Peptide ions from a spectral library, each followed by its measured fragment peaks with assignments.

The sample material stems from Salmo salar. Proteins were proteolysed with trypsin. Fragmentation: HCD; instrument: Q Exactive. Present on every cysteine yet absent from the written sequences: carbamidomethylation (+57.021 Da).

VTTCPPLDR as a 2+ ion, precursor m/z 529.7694
• (101.071 7.8)
• (102.055 5.9)
• (110.071 16.8)
• (119.081 22.9)
• (120.081 52.1)
• (128.107 16.8)
• (129.102 22.6)
• (130.086 16.1)
• (133.043 22.3) immonium C(cam)
• (136.075 10.8)
• (147.112 9.3)
• (155.118 6.8)
• (156.076 12.0)
• (159.091 6.3)
• (171.076 5.5)
• (173.128 31.0) a2
• (175.119 48.4) y1
• (183.112 21.8) b2-H2O
• (185.091 5.6)
• (187.144 10.7)
• (201.123 28.8) b2
• (251.101 10.8)
• (262.085 12.5) int(TC)
• (266.150 10.9)
• (284.158 15.0) b3-H2O
• (299.117 5.8)
• (299.171 37.4) y5++
• (379.186 6.3) y6++
• (423.224 8.3) int(PPLD)
• (462.220 10.6)
• (500.282 19.5) y4
• (513.246 7.2)
• (538.295 5.5)
• (579.326 12.9) y5-H2O
• (580.313 6.4) y5-NH3
• (597.333 100.0) y5
• (699.234 6.7)
• (757.362 20.8) y6
• (858.410 36.4) y7
• (959.450 6.2) y8
Confidence in the match: confident, 99%

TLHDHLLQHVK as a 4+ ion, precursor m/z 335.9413
• (101.071 15.5) immonium Q
• (110.072 100.0) immonium H
• (120.081 8.5)
• (129.102 31.6) y1-H2O
• (130.086 28.4) y1-NH3
• (136.076 7.0)
• (143.118 15.4)
• (147.113 30.4) y1
• (149.023 5.9)
• (159.113 9.1)
• (169.134 9.6)
• (175.119 7.3)
• (181.582 14.4)
• (185.165 12.8)
• (187.144 63.1) a2
• (195.580 6.4)
• (199.180 9.1)
• (209.140 7.4) int(HV-CO)
• (221.103 6.1)
• (223.155 6.2) int(LH-CO)
• (237.136 11.4) int(HV)
• (246.182 9.5) y2
• (249.098 10.6)
• (251.150 10.7) int(LH)
• (253.093 23.4) int(HD)
• (366.176 10.7) int(LHD)
• (372.142 34.4)
• (376.209 9.7) y9+++
• (379.208 7.8) int(LQH)
• (383.241 9.6) y3
• (390.152 13.7) int(HDH)
• (441.221 5.8)
• (460.278 10.5)
• (494.274 6.3) y4-NH3
• (503.237 13.8) int(LHDH)
• (511.298 7.2) y4
• (559.344 8.1)
• (616.316 7.3)
• (624.381 11.8) y5
• (744.374 7.6)
Confidence in the match: confident, 99%

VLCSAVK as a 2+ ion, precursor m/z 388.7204
• (104.053 6.9)
• (110.071 20.8)
• (129.102 31.8) y1-H2O
• (130.086 31.3) y1-NH3
• (131.118 61.4)
• (133.043 20.3) immonium C(cam)
• (147.113 67.9) y1
• (175.119 20.1)
• (185.165 74.4) a2
• (213.160 10.2) b2
• (223.064 22.0)
• (225.043 8.9)
• (225.124 23.8)
• (242.150 22.6)
• (246.182 12.3) y2
• (248.070 10.5)
• (260.197 34.9)
• (270.150 9.5)
• (276.064 44.9)
• (285.011 23.9)
• (298.139 22.3)
• (299.062 15.1)
• (301.097 11.3) int(CSA-H2O)
• (317.219 9.4) y3
• (319.109 40.8) int(CSA)
• (323.154 14.7)
• (355.071 83.3)
• (387.097 43.4)
• (396.667 10.8)
• (404.122 21.6)
• (404.251 9.6) y4
• (420.227 38.9)
• (535.253 79.9)
• (564.281 66.9) y5
• (599.383 9.6)
• (645.297 26.4)
• (646.283 100.0)
• (663.316 63.7)
• (677.368 39.1) y6
• (678.356 14.2)
Confidence in the match: confident, 99%

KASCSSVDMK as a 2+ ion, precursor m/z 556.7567
• (101.108 4.4) a1
• (104.053 12.7) immonium M
• (105.066 2.9)
• (110.071 4.2)
• (129.102 100.0) y1-H2O
• (130.086 19.6) y1-NH3
• (133.043 2.5) immonium C(cam)
• (136.075 2.5)
• (147.113 44.3) y1
• (155.117 7.5)
• (175.071 2.7) int(SS)
• (183.113 6.8) b2-NH3
• (200.139 6.4) b2
• (221.128 5.4)
• (248.070 6.2) int(SC)
• (260.143 6.0) y2-H2O
• (278.153 65.9) y2
• (292.104 2.7)
• (310.114 10.0)
• (389.167 2.6) int(SSVD)
• (393.181 9.2) y3
• (409.180 3.6) b8-H2O++
• (485.177 3.2)
• (492.251 2.8) y4
• (547.752 2.9) p-H2O++
• (548.249 5.4) p-NH3++
• (579.278 4.7) y5
• (621.261 4.0) b6
• (632.332 4.1)
• (636.224 4.4)
• (666.310 5.5) y6
• (720.333 2.6) b7
• (817.346 4.1) b8-H2O
• (818.337 2.9) b8-NH3
• (826.342 3.3) y7
• (835.360 33.4) b8
• (913.373 17.0) y8
• (966.398 3.3) b9
• (984.417 18.5) y9
• (985.408 5.3)
Confidence in the match: confident, 99%